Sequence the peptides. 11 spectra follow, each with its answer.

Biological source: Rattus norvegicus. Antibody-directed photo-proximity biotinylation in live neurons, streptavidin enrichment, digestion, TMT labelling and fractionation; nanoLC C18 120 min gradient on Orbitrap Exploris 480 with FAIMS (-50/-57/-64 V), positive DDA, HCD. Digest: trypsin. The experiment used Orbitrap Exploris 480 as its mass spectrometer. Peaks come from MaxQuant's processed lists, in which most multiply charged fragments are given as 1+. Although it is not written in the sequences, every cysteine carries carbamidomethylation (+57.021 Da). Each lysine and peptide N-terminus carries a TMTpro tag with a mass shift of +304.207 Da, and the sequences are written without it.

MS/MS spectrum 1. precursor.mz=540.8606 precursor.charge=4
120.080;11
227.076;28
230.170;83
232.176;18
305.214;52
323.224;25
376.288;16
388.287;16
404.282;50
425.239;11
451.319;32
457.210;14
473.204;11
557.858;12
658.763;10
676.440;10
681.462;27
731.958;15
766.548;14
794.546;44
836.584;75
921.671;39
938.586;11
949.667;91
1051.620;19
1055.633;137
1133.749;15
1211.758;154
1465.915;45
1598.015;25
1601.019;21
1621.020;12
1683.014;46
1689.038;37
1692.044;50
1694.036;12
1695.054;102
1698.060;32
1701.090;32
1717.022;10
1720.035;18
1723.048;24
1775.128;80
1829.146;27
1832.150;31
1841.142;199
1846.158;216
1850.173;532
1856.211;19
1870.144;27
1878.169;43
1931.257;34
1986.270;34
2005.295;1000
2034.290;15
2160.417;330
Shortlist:
1. VKLPSGSKK (strong)
Share of listed intensity explained: 21%
Marked peaks: y1+ +K (451.319), y5++ (557.858), y6+ +P (1211.758), b1+ +V (404.282), b2+ +K (836.584), b3+ +L (949.667), b5+ +PS (1133.749), a1+ (376.288), a3+ (921.671), prec+ (2160.417), cleaved tag (305.214)

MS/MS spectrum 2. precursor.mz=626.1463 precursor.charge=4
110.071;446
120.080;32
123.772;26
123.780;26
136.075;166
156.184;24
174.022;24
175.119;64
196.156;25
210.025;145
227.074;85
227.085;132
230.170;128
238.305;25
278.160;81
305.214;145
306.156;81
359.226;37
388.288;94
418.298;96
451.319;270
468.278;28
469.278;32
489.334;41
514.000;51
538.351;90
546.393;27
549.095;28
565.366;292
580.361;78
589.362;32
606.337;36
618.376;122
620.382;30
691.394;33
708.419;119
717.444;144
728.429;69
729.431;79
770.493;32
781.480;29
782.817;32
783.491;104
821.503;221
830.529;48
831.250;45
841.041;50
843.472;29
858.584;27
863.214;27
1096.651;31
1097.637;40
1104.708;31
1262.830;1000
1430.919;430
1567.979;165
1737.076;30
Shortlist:
1. ALEVIKPAHILQEK (very strong)
Share of listed intensity explained: 58%
Marked peaks: y1+ +K (451.319), y2+ +E (580.361), y3+ +Q (708.419), y4+ +L (821.503), b2+ +AL (489.334), b3+ +E (618.376), b4+ +V (717.444), b5+ +I (830.529), b6+ +K (1262.830), b8+ +PA (1430.919), b9+ +H (1567.979), b10++ +I (841.041), y3-NH3+ (691.394), internal-PAH (306.156), internal-IK (546.393), immonium H (110.071), cleaved tag (305.214)

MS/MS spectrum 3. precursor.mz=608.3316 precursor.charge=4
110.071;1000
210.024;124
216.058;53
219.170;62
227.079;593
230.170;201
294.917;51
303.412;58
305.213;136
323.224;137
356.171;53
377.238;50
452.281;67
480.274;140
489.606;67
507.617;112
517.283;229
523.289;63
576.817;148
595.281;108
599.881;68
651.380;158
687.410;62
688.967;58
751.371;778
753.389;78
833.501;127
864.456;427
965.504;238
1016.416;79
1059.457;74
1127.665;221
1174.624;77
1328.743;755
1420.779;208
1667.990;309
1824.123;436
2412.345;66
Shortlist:
1. FKQDSNHTIGVEFGSR (strong)
Share of listed intensity explained: 49%
Marked peaks: y5+ (595.281), y7+ +GV (751.371), y8+ +I (864.456), y9+ +T (965.504), b1+ +F (452.281), b4+ +KQD (1127.665), b6+ +SN (1328.743), immonium H (110.071), cleaved tag (305.213)

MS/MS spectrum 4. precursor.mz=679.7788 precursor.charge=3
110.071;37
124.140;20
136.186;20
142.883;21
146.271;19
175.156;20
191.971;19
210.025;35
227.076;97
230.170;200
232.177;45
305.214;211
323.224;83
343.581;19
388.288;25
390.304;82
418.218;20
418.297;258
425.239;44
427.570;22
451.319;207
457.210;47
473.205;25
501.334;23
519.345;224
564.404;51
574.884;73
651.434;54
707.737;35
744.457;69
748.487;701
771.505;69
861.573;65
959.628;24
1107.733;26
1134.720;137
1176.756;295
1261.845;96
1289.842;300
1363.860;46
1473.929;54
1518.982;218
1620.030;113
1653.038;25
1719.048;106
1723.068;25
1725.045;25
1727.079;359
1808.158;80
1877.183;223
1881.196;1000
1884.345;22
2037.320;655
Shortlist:
1. ITPQKLPSLK (very strong)
Share of listed intensity explained: 55%
Marked peaks: y1+ +K (451.319), y2+ +L (564.404), y3+ +S (651.434), y4+ +P (748.487), y5+ +L (861.573), y8+ +PQK (1518.982), y9+ +T (1620.030), b1+ +I (418.297), b2+ +T (519.345), b4+ +PQ (744.457), b5+ +K (1176.756), b6+ +L (1289.842), b8+ +PS (1473.929), b2-H2O+ (501.334), a1+ (390.304), a6+ (1261.845), prec+ (2037.320), internal-PQKL (771.505), cleaved tag (305.214)

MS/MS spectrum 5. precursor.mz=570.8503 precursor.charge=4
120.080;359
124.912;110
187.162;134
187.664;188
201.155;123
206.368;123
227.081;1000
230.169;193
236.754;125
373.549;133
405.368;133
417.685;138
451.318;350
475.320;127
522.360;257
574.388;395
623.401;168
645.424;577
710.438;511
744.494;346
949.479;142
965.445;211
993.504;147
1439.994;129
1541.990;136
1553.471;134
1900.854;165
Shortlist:
1. GLVAVITGGASGLGLSTAK (strong)
Share of listed intensity explained: 42%
Marked peaks: y1+ +K (451.318), y2+ +A (522.360), y3+ +T (623.401), y4+ +S (710.438), b2+ +GL (475.320), b3+ +V (574.388), b4+ +A (645.424), b5+ +V (744.494)

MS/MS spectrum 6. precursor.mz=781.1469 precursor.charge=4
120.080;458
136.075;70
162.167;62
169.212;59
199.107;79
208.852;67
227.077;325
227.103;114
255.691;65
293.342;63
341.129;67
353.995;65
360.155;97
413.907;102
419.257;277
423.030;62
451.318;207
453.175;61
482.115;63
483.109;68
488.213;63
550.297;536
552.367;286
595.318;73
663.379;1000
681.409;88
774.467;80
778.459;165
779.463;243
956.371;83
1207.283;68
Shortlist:
1. NMIPFDQM[Oxidation]TIDDLNEVFPETK (strong)
Share of listed intensity explained: 66%
Marked peaks: y1+ +K (451.318), y2+ +T (552.367), y3+ +E (681.409), y4+ +P (778.459), b1+ +N (419.257), b2+ +M (550.297), b3+ +I (663.379), internal-PE-CO (199.107), internal-PE (227.103), internal-PFD (360.155), internal-PFDQ (488.213), immonium F (120.080)

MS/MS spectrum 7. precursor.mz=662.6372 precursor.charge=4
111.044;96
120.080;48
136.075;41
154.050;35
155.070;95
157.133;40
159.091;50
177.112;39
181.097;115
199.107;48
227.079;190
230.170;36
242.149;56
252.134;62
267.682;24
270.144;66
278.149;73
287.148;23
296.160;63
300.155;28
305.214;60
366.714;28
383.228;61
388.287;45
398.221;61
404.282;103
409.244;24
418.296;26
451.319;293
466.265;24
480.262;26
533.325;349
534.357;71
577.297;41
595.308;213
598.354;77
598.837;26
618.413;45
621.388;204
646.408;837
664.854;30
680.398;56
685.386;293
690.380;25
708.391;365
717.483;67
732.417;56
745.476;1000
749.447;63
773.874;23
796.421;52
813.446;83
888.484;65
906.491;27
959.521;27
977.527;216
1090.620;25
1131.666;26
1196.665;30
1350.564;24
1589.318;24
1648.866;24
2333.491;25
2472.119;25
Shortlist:
1. VELVPPTLGEIPTAIQSM[Oxidation]K (strong)
Share of listed intensity explained: 70%
Marked peaks: y1+ +K (451.319), y2+ +M[Oxidation] (598.354), y3+ +S (685.386), y4+ +Q (813.446), b1+ +V (404.282), b2+ +E (533.325), b3+ +L (646.408), b4+ +V (745.476), y2-CH4SO+ (534.357), y3-CH4SO+ (621.388), y4-CH4SO+ (749.447), y4-NH3+ (796.421), y4-H2O++ (398.221), y8-CH4SO+ (1131.666), a3+ (618.413), a4+ (717.483), internal-PT-H2O (181.097), internal-PT (199.107), internal-IQ (242.149), internal-PTA-H2O (252.134), internal-PTA (270.144), internal-PPT-H2O (278.149), internal-PPT (296.160), internal-LGE (300.155), internal-IPTA (383.228), internal-PPTL (409.244), internal-PPTLG (466.265), internal-PPTLGE (595.308), cleaved tag (305.214)

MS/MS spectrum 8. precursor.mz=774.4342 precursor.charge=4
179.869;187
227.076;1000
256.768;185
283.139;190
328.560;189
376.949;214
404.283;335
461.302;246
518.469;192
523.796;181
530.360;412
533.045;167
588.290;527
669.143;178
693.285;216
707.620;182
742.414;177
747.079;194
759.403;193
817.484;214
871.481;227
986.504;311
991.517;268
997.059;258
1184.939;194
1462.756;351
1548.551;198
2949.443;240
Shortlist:
1. VMDNLNLPKPHQIDIAVPANMR (strong)
Share of listed intensity explained: 28%
Marked peaks: y5+ (588.290), y8+ +IAV (871.481), y9+ +D (986.504), b1+ +V (404.283), b6+ (991.517), b9++ +LPK (817.484), internal-PAN (283.139)

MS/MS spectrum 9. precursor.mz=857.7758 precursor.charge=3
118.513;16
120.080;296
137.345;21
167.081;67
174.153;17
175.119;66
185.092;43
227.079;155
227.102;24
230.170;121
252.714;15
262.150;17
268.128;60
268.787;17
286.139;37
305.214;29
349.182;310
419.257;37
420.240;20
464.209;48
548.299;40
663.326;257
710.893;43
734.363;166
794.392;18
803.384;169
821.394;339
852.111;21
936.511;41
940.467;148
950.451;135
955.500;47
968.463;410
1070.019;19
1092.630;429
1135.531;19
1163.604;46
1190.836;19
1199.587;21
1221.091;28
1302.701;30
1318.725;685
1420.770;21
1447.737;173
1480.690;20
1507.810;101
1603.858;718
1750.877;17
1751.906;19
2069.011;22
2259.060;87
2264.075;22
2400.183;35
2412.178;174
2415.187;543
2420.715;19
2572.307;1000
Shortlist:
1. NEDASFPSTPEPVKDSSR (very strong)
Share of listed intensity explained: 60%
Marked peaks: y1+ +R (175.119), y2+ +S (262.150), y3+ +S (349.182), y4+ +D (464.209), y7+ +PVK (1092.630), y9+ +PE (1318.725), y12+ +PST (1603.858), b1+ +N (419.257), b2+ +E (548.299), b3+ +D (663.326), b4+ +A (734.363), b5+ +S (821.394), b6+ +F (968.463), b5-H2O+ (803.384), b6-H2O+ (950.451), a6+ (940.467), internal-PS-H2O (167.081), internal-PS (185.092), internal-PE (227.102), internal-PST-H2O (268.128), internal-PST (286.139), immonium F (120.080), cleaved tag (305.214)

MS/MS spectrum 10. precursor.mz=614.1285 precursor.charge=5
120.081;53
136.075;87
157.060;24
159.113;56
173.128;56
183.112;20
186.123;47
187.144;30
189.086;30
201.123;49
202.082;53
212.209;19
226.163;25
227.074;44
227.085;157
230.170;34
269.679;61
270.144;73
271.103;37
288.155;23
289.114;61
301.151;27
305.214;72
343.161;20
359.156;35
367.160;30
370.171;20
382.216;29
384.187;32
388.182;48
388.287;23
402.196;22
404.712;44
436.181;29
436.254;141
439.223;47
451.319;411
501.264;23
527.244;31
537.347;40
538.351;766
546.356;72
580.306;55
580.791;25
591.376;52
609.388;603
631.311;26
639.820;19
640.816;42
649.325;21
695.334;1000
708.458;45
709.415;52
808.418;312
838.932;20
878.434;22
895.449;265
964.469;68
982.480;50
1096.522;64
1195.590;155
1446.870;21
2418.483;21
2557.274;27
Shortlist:
1. MSGDLSSNVTVSVTSSTISSNVASK (very strong)
Share of listed intensity explained: 78%
Marked peaks: y1+ +K (451.319), y1++ (226.163), y2+ +S (538.351), y2++ (269.679), y3+ +A (609.388), y4+ +V (708.458), b1+ +M (436.254), b3+ +SG (580.306), b4+ +D (695.334), b5+ +L (808.418), b6+ +S (895.449), b7+ +S (982.480), b8+ +N (1096.522), b9+ +V (1195.590), y3-H2O+ (591.376), b7-H2O+ (964.469), internal-LS-CO (173.128), internal-LS-H2O (183.112), internal-TS (189.086), internal-LS (201.123), internal-SN (202.082), internal-LSS-H2O (270.144), internal-SSN-H2O (271.103), internal-LSS (288.155), internal-SSN (289.114), internal-SNV (301.151), internal-SSNV (388.182), internal-LSSN (402.196), cleaved tag (305.214)

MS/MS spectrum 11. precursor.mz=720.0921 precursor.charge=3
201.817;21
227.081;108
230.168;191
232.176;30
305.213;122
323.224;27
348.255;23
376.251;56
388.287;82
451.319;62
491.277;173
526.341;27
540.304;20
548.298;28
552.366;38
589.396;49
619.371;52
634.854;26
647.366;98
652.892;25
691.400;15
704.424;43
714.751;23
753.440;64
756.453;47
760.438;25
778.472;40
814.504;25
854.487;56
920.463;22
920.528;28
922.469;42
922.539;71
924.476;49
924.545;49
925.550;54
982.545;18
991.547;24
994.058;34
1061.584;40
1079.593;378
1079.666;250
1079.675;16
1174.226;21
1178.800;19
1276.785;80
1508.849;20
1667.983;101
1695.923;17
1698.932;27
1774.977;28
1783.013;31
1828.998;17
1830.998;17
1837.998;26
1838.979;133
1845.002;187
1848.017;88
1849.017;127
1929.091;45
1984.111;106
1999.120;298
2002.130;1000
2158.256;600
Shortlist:
1. ADGVKPQTNSTK (very strong)
Share of listed intensity explained: 38%
Marked peaks: y1+ +K (451.319), y2+ +T (552.366), y4+ +NS (753.440), y5+ +T (854.487), y6+ +Q (982.545), y7+ +P (1079.593), y7++ (540.304), y8++ +K (756.453), y10+ +GV (1667.983), y11+ +D (1783.013), b1+ +A (376.251), b2+ +D (491.277), b3+ +G (548.298), b4+ +V (647.366), b5+ +K (1079.675), b7++ +PQ (652.892), b9++ +TN (760.438), y7-H2O+ (1061.584), a1+ (348.255), a4+ (619.371), prec+ (2158.256), internal-GVK (589.396), internal-DGVK (704.424), cleaved tag (305.213)